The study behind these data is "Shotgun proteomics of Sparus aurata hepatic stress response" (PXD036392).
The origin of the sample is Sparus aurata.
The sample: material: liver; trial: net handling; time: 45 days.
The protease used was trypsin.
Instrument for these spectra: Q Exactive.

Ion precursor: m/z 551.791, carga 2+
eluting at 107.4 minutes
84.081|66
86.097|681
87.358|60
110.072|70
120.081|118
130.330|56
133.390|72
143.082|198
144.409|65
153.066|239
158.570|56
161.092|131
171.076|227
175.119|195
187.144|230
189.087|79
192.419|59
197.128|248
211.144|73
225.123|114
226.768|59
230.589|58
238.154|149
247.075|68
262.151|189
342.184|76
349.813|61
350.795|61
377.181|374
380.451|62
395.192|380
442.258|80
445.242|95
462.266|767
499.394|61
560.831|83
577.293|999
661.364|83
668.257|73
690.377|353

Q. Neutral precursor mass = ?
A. That works out to 1101.567 Da: (m/z − 1.00728) × 2.

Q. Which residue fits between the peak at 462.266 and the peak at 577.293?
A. The match is aspartate (D): gap 115.027, residue mass 115.027.

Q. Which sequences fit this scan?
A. [Gln->pyro-Glu]-QLSTLDSLSR (0.99)

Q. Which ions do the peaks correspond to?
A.
175.12 → y1
262.15 → y2
462.27 → y4
577.29 → y5
690.38 → y6
225.12 → b2
445.24 → y4-NH3
395.19 → b4-H2O
197.13 → a2
161.09 → internal ST-CO
171.08 → internal ST-H2O
189.09 → internal ST
86.10 → immonium L/I

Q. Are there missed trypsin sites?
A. There are none.